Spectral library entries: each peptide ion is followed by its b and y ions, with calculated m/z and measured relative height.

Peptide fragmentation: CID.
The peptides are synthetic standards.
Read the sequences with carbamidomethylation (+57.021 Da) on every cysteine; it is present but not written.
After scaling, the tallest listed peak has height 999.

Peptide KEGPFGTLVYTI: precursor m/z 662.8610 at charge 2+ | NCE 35
> 233.150:250 <y2>
> 315.166:10 <b3>
> 396.213:240 <y3>
> 495.281:40 <y4>
> 546.790:60 <b10++>
> 559.287:110 <b5>
> 597.314:679 <b11++>
> 608.365:80 <y5>
> 616.309:40 <b6>
> 709.413:20 <y6>
> 717.357:160 <b7>
> 766.435:50 <y7>
> 830.441:220 <b8>
> 913.503:20 <y8>
> 929.509:999 <b9>
> 1010.556:30 <y9>
> 1067.577:30 <y10>
> 1092.572:779 <b10>
> 1193.620:70 <b11>

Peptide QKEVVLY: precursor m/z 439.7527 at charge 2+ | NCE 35
> 182.081:999 <y1>
> 243.140:40 <b4++>
> 257.161:20 <b2>
> 292.674:90 <b5++>
> 295.165:519 <y2>
> 349.216:220 <b6++>
> 375.723:20 <y6++>
> 386.203:20 <b3>
> 394.234:60 <y3>
> 485.272:40 <b4>
> 584.340:220 <b5>
> 622.345:30 <y5>
> 697.424:669 <b6>
> 750.440:20 <y6>

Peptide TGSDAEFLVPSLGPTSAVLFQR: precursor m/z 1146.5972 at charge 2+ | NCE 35
> 561.215:10 <b6>
> 563.330:20 <y4>
> 708.284:10 <b7>
> 821.368:70 <b8>
> 920.436:330 <b9>
> 921.515:110 <y8>
> 1018.568:40 <y9>
> 1075.589:140 <y10>
> 1188.674:10 <y11>
> 1217.605:40 <b12>
> 1274.626:20 <b13>
> 1275.706:20 <y12>
> 1372.758:999 <y13>
> 1471.827:110 <y14>
> 1472.727:70 <b15>
> 1584.911:30 <y15>
> 1729.864:10 <b18>
> 1731.979:20 <y16>

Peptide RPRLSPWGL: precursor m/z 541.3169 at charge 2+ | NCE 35
> 189.123:230 <y2>
> 254.161:538 <b2>
> 375.203:154 <y3>
> 410.262:307 <b3>
> 447.259:538 <b7++>
> 472.255:768 <y4>
> 475.770:999 <b8++>
> 523.346:615 <b4>
> 559.287:230 <y5>
> 610.378:77 <b5>
> 672.372:77 <y6>
> 828.473:538 <y7>
> 925.525:845 <y8>

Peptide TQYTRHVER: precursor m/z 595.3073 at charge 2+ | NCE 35
> 175.119:103 <y1>
> 230.114:191 <b2>
> 304.162:44 <y2>
> 393.177:29 <b3>
> 394.196:29 <b6++>
> 403.230:88 <y3>
> 443.730:88 <b7++>
> 480.754:88 <y7++>
> 494.225:59 <b4>
> 508.251:147 <b8++>
> 540.289:485 <y4>
> 544.783:147 <y8++>
> 650.326:162 <b5>
> 787.385:73 <b6>
> 886.453:206 <b7>
> 960.501:29 <y7>
> 1015.496:999 <b8>

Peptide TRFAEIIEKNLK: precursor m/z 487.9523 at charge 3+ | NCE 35
> 147.113:53 <y1>
> 187.624:35 <y3++>
> 258.156:70 <b2>
> 260.197:53 <y2>
> 303.156:18 <b5++>
> 316.192:35 <y5++>
> 359.698:193 <b6++>
> 372.734:193 <y6++>
> 374.240:140 <y3>
> 405.224:53 <b3>
> 416.240:88 <b7++>
> 429.276:315 <y7++>
> 476.262:193 <b4>
> 480.761:53 <b8++>
> 502.335:140 <y4>
> 529.316:35 <y9++>
> 544.809:88 <b9++>
> 601.830:263 <b10++>
> 602.850:526 <y10++>
> 605.304:526 <b5>
> 631.377:999 <y5>
> 658.372:245 <b11++>
> 680.901:35 <y11++>
> 718.388:386 <b6>
> 744.461:175 <y6>
> 831.472:88 <b7>
> 857.545:18 <y7>
> 960.515:53 <b8>

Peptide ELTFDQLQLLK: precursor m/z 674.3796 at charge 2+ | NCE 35
> 243.134:70 <b2>
> 260.197:170 <y2>
> 344.182:60 <b3>
> 373.281:410 <y3>
> 491.250:20 <b4>
> 501.340:500 <y4>
> 502.792:200 <y8++>
> 553.316:599 <y9++>
> 606.277:60 <b5>
> 609.858:30 <y10++>
> 614.424:360 <y5>
> 734.336:40 <b6>
> 742.482:340 <y6>
> 847.420:100 <b7>
> 857.509:999 <y7>
> 975.478:100 <b8>
> 1004.578:440 <y8>
> 1088.562:90 <b9>
> 1105.625:500 <y9>
> 1201.646:200 <b10>